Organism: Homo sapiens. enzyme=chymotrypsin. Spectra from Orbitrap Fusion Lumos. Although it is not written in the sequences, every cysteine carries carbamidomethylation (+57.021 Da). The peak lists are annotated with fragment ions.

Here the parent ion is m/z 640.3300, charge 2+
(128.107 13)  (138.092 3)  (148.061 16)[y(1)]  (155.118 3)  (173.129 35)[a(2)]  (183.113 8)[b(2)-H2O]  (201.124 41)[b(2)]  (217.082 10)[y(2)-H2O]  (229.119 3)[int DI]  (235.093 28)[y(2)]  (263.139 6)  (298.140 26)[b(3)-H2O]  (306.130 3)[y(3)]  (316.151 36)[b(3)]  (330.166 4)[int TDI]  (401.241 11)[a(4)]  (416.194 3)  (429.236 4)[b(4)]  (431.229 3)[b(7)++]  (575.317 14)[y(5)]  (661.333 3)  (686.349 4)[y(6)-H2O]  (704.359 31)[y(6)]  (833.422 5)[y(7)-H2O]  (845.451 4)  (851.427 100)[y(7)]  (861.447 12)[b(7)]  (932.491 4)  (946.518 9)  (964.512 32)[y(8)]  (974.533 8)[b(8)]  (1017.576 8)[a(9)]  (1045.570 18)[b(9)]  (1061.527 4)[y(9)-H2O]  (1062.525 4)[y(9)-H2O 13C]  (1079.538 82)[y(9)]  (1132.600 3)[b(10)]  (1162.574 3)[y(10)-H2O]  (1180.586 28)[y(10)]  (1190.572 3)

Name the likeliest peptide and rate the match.
VTDIFERIASE [0.99]